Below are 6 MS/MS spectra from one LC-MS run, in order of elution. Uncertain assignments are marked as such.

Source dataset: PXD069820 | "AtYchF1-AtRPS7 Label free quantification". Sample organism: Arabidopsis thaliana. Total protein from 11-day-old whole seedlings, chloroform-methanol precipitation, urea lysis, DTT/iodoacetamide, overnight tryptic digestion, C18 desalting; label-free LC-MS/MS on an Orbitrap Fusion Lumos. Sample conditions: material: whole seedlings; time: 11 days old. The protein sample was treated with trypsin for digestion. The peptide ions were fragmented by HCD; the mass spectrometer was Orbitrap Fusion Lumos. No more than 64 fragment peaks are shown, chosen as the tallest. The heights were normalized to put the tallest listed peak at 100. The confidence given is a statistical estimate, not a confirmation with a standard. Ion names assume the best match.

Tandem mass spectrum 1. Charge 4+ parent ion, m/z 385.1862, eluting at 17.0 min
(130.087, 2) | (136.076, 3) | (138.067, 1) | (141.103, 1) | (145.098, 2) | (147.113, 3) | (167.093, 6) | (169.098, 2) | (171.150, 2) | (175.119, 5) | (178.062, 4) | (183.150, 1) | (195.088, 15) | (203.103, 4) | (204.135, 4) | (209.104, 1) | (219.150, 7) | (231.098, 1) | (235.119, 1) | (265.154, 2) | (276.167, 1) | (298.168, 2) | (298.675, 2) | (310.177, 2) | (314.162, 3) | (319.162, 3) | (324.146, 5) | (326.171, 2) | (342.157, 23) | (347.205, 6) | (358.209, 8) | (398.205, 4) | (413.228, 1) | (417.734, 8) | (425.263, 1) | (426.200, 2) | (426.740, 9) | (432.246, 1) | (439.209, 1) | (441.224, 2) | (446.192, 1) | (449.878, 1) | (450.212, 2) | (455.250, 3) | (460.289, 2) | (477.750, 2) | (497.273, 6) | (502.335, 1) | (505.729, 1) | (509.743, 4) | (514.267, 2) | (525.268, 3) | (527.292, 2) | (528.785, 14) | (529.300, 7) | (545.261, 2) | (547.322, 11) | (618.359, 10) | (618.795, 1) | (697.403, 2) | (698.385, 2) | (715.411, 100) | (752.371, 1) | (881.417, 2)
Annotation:
y1-NH3 130.09
Imm-Y 136.08
a2 145.10
y1 147.11
y2 310.18
y5++ 326.17
b9+++ 342.16
y8++ 509.74
y4 514.27
y9++ 545.26
y10++ 618.80
y6 752.37
y7 881.42
Sequence: ATEFAHETHGFYK (90%)

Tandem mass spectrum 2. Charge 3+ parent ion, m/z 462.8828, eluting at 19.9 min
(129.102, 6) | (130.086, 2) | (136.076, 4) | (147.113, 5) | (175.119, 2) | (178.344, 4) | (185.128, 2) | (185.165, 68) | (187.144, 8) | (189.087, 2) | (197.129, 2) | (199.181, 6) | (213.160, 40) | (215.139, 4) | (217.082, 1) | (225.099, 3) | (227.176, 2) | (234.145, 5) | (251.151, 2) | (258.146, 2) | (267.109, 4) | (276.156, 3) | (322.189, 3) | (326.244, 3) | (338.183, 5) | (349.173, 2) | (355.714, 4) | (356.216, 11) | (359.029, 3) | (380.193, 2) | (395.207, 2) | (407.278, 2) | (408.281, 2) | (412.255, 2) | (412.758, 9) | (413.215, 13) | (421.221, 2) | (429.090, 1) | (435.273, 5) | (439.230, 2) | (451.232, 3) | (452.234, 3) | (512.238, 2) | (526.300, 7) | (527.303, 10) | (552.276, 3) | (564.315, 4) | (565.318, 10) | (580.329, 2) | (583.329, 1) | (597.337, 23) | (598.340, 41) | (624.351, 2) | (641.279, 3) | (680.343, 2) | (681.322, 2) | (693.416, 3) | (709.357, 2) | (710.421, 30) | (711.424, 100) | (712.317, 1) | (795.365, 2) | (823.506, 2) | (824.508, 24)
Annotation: -
Sequence: unknown

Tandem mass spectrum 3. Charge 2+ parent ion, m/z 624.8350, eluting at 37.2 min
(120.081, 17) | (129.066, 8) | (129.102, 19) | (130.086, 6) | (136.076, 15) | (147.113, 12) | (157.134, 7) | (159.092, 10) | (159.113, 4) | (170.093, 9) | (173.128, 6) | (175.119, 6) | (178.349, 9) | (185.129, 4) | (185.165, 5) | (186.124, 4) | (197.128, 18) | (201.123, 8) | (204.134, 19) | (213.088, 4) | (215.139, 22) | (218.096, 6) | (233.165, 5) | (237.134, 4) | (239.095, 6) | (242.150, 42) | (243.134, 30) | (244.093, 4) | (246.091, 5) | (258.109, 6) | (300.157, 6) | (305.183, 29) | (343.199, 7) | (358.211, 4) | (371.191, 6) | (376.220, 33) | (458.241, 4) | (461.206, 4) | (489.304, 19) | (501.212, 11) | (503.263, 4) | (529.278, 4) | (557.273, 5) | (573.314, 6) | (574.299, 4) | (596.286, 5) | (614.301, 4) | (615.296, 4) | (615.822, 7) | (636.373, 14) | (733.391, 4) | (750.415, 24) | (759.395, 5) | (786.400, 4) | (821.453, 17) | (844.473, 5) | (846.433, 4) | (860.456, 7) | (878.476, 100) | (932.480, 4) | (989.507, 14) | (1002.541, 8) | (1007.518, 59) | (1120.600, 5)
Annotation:
Imm-F 120.08
b2 129.07
y1-H2O 129.10
y1-NH3 130.09
y1 147.11
AL-CO internal 157.13
AL internal 185.13
y2-H2O 186.12
y2 204.13
LE-CO internal 215.14
b3 242.15
LE internal 243.13
EGA internal 258.11
LEG internal 300.16
y3 305.18
a4 343.20
y4-H2O 358.21
b4 371.19
y4 376.22
y5 489.30
y6 636.37
y7-NH3 733.39
y7 750.42
y8 821.45
y9-H2O 860.46
y9 878.48
y10-H2O 989.51
y10 1007.52
y11 1120.60
Sequence: GALEGANFLATGK (99%)

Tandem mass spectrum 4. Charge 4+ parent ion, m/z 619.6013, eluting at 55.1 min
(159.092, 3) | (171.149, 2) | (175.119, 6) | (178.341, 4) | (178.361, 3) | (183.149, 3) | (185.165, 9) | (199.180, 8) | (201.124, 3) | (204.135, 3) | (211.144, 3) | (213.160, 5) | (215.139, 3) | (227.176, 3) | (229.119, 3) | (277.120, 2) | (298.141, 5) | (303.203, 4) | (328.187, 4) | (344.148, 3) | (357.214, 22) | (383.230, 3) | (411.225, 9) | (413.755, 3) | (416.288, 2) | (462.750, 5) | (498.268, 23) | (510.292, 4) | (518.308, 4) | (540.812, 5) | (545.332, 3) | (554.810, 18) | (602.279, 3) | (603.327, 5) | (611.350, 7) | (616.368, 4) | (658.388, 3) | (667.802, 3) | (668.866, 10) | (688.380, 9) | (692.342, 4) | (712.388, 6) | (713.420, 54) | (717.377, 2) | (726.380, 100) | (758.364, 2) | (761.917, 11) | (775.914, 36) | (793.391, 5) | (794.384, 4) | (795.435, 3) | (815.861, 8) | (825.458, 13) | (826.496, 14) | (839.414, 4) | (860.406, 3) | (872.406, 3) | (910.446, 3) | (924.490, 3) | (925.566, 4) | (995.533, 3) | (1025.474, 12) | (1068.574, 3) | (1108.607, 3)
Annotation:
LP-CO internal 183.15
VL-CO internal 185.17
IL-CO internal 199.18
LD-CO internal 201.12
y2 204.14
LP internal 211.14
VL internal 213.16
TL internal 215.14
IL internal 227.18
LD internal 229.12
PAE internal 298.14
y3 303.20
LDD internal 344.15
y7++ 357.21
LPAE internal 411.23
y8++ 413.76
y4 416.29
b8++ 462.75
b9++ 498.27
PAEIV internal 510.29
y5 545.33
b10++ 554.81
b11++ 611.35
y6 616.37
b6 658.39
b12++ 668.87
y7 713.42
b13-H2O++ 717.38
b13++ 726.38
b14++ 775.91
b8 924.49
y9 925.57
b9 995.53
b10 1108.61
Sequence: RTLTSVHEAILDDVVLPAEIVGK (99%)

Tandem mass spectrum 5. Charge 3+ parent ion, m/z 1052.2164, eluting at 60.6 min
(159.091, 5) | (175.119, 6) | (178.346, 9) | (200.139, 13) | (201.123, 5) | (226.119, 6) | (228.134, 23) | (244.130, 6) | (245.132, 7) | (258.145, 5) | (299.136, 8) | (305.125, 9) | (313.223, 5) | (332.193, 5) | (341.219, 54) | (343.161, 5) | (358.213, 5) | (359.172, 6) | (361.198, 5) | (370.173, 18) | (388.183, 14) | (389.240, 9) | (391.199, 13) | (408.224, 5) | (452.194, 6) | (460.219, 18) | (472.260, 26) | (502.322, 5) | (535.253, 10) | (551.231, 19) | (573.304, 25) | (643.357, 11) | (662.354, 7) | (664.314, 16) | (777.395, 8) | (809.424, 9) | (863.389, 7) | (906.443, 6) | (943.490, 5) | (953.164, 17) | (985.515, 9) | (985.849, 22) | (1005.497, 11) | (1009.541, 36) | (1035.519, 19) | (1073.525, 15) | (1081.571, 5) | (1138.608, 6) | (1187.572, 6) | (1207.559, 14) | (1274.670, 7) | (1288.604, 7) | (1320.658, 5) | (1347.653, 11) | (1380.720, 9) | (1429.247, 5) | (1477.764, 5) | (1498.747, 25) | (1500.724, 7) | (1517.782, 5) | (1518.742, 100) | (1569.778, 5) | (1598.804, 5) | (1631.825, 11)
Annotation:
y1 175.12
y25+++ 953.16
y26+++ 985.52
y26+++ 13C 985.85
y19++ 1081.57
y22++ 1274.67
y24++ 1380.72
y25++ 1429.25
y26++ 1477.76
Sequence: QAPPPDC[Carbamidomethyl]LLSSIGLPLRPGEPLC[Carbamidomethyl]VFYTR at M+1 (85%)

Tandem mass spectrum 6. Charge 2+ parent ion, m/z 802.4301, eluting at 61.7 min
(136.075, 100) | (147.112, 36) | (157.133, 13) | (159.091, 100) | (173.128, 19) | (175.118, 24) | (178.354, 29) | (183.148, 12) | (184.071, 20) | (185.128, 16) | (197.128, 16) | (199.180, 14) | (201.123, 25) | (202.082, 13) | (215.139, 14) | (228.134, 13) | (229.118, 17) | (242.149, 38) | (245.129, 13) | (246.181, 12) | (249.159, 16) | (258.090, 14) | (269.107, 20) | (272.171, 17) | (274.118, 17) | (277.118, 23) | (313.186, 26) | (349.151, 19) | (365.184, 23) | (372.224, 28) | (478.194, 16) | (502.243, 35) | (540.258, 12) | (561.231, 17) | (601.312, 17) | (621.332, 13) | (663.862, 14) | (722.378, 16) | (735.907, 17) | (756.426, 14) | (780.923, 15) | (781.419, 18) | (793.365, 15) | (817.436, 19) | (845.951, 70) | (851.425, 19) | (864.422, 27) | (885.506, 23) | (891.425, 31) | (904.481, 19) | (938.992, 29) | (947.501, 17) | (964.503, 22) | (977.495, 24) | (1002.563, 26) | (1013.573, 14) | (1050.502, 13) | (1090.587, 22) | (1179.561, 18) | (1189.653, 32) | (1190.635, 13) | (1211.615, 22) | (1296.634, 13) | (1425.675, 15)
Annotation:
y1 147.11
b2-H2O 184.07
b2 202.08
y2 246.18
b3 349.15
b4 478.19
y7 885.51
y8 1013.57
b10 1211.62
Sequence: [Carbamyl]-SAFELQHLLEFVK (40%)